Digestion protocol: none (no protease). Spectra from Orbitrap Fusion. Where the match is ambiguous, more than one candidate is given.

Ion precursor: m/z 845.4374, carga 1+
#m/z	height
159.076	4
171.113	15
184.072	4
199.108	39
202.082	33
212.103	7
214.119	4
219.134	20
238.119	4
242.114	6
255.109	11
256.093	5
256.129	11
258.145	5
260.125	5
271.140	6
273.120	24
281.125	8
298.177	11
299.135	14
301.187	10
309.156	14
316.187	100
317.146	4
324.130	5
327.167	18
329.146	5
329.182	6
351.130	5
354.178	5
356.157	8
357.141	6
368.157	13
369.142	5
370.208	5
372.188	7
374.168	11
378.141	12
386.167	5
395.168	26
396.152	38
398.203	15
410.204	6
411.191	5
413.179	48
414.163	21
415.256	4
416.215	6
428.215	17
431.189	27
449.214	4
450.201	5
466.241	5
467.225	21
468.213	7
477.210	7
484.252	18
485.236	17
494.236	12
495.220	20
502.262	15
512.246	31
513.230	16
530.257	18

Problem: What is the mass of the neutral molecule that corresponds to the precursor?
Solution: The m/z less the proton mass (1.00728), all multiplied by 1, is 844.430 Da.

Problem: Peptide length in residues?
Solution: It has 9 residues.

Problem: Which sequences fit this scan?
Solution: NSATGVPTV (0.99)

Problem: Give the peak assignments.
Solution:
ion	m/z
y3	316.187
b5-H2O	413.179
int. PT	199.108
b2	202.082
b6-H2O	512.246
b5	431.189
b3	273.120
b5-NH3	414.163
y2	219.134
b6	530.257
b6-NH3	513.230
a6	502.262
int. PT-CO	171.113
b4	374.168
y3-H2O	298.177
b4-H2O	356.157
b4-NH3	357.141
int. ATGV	329.182
int. SAT-H2O	242.114
int. TGV	258.145
int. SAT	260.125
int. SATG	317.146
y4	415.256
int. SA	159.076

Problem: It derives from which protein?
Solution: Polyadenylate-binding protein 1 (PABPC1, P11940), residues 628 to 636 (shared; other genes: 1).

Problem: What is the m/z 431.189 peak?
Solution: At m/z 431.189: b5, corresponding to the first 5 residues (NSATG), charge 1+.

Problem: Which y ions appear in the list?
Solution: y2, y3 and y4.

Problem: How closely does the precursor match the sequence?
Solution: Theoretical m/z = 845.4363, thus error = +1.3 ppm.